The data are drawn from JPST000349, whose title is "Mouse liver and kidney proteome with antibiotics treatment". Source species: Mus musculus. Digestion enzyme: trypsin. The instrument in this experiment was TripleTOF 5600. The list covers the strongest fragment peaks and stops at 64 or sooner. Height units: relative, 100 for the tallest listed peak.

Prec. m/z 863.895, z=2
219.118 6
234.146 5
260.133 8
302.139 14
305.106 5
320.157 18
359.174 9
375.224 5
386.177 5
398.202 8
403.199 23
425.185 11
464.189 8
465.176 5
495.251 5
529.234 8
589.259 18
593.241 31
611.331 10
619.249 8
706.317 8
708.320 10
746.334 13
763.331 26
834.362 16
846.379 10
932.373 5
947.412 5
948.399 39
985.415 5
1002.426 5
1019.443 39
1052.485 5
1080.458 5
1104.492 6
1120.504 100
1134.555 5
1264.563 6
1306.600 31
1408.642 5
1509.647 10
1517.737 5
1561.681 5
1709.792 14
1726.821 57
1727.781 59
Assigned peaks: 320.157 = b3 | 403.199 = b4-18 | 464.189 = y3 | 593.241 = y4 | 706.317 = y5 | 746.334 = y13-17^2 | 763.331 = y6 | 834.362 = y7 | 947.412 = b9-17 | 1002.426 = y9-17 | 1019.443 = y9 | 1120.504 = y10 | 1134.555 = b11 | 1306.600 = y11
Putative peptide: AFTTWTANAGIEEC[+57.0215]R, 0.99
PTMs: carbamidomethylation on C14; Molecular formula: C74H111N21O25S; Monoisotopic mass: 1725.7781 Da; Share of listed intensity explained: 46%; Bond coverage: 9 of 14; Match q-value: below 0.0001